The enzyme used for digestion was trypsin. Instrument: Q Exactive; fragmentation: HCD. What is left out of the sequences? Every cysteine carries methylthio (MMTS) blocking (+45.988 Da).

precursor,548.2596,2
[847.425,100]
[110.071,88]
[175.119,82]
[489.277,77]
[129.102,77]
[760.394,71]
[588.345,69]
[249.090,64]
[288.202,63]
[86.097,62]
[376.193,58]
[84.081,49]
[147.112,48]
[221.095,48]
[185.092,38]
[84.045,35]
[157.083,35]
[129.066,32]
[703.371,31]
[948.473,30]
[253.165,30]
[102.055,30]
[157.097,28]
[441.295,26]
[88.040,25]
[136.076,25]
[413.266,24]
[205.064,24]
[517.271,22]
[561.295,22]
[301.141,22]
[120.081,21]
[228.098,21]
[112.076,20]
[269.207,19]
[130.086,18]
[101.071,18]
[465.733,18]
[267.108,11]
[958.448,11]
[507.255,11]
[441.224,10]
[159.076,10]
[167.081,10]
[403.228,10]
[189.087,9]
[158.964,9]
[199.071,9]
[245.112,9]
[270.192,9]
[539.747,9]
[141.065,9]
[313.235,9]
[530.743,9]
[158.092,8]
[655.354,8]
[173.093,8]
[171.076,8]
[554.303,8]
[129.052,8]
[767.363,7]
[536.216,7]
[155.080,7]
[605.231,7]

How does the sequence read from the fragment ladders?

Precursor at m/z 548.2596 and 2+, hence neutral mass 1094.505 Da.

y ladder, read from the C-terminal end, beginning with water plus a proton (19.018):
y1 175.119: +156.101 = R
y3 376.193: +201.074 = a gap, perhaps N + S
y4 489.277: +113.084 = L/I
y5 588.345: +99.068 = V
y6 703.371: +115.026 = D
y7 760.394: +57.023 = G
y8 847.425: +87.031 = S
y9 948.473: +101.048 = T
What remains between the final y ion and the whole peptide (MH+)? 147.04 = M(+15.99)

These steps get as far as M[Oxidation]TSGDVL(201.074 Da)R, leaving the gaps open. L = Leu or Ile.

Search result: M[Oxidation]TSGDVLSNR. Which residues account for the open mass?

201.074 = SN (calculated 201.075)
Whole peptide: calculated 1094.503 Da, measured 1094.505.

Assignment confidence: 99%
Explained peaks: 86.097 -> immonium L/I; 88.040 -> immonium D; 158.092 -> y1-NH3; 171.076 -> int TS-H2O; 175.119 -> y1; 185.092 -> b2-CH4SO; 189.087 -> int TS; 221.095 -> a2; 249.090 -> b2; 376.193 -> y3; 465.733 -> y9-H2O++; 489.277 -> y4; 539.747 -> precursor-NH3++; 588.345 -> y5; 703.371 -> y6; 760.394 -> y7; 847.425 -> y8; 948.473 -> y9